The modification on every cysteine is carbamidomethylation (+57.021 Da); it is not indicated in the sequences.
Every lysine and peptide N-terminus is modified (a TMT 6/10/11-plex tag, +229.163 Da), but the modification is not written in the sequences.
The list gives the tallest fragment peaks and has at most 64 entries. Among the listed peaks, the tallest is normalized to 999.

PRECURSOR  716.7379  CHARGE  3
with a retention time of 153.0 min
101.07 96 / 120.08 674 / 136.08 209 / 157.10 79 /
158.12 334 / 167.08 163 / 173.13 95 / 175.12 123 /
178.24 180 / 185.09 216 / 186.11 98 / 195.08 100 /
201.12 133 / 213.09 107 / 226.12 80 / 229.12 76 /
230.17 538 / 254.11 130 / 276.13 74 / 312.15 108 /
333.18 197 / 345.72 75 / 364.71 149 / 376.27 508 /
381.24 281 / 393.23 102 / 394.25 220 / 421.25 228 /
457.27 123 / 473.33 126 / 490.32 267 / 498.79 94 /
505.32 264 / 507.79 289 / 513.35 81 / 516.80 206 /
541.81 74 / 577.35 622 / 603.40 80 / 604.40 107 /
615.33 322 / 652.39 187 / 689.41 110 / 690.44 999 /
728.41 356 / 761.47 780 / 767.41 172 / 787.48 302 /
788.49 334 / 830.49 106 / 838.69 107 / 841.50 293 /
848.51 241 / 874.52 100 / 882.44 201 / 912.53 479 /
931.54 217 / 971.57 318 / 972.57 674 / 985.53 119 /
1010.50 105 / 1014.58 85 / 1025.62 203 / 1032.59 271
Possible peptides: {"EQQILALLQDN[+0.9840]FEK": 0.99}
Chemical formula: C91[13C]8H160N20[15N]2O30
Mass error: +1.8 ppm
Explained intensity: 30%
Bonds covered: 11 of 13
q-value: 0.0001
Protein: Endoribonuclease LACTB2 (LACTB2, A0ABI7W6X0)
Protein positions: 221-234
Taxon: Felis catus
Peak annotations:
y1 376.27
y2 505.32
y3 652.39
y4 767.41
y5 882.44
y6 1010.50
b3 615.33
b4 728.41
b5 841.50
b6 912.53
b7 1025.62
imm Q 101.07
imm F 120.08
cleaved tag 230.17

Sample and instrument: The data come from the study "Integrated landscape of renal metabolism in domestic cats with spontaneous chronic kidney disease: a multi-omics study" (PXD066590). The sample under study is from Felis catus. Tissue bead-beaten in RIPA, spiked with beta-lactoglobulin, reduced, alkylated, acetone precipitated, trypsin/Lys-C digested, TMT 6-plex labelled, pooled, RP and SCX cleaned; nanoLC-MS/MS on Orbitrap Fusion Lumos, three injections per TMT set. Peptides were generated by digestion with trypsin. Instrument | Orbitrap Fusion Lumos.